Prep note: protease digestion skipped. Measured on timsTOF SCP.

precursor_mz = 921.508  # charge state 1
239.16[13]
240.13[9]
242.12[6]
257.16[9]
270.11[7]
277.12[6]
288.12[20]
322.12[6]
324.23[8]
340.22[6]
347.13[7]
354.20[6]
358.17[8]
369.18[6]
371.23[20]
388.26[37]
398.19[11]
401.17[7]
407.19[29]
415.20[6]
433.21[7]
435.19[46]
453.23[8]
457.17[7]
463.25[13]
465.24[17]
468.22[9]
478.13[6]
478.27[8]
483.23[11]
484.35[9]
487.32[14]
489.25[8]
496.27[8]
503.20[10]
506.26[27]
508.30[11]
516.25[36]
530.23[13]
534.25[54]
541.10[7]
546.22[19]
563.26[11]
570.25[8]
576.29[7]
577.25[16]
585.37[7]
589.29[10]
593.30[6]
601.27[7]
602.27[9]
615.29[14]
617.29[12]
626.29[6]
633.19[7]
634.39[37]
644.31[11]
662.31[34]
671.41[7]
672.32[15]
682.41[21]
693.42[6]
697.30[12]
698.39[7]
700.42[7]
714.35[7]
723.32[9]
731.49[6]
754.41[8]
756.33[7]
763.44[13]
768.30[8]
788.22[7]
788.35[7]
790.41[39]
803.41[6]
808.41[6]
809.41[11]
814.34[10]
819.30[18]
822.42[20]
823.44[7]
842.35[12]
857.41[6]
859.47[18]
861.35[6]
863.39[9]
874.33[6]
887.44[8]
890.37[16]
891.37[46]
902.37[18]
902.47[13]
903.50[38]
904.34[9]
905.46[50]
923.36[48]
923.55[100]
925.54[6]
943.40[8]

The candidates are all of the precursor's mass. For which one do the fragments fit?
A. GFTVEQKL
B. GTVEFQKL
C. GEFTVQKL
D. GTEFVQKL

Option D, GTEFVQKL.

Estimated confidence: 99%
Identified fragments: 288.12 [b3]; 388.26 [y3]; 407.19 [a4]; 435.19 [b4]; 487.32 [y4]; 506.26 [a5]; 516.25 [b5-H2O]; 534.25 [b5]; 634.39 [y5]; 644.31 [b6-H2O]; 662.31 [b6]; 763.44 [y6]; 790.41 [b7]; 903.50 [precursor-H2O]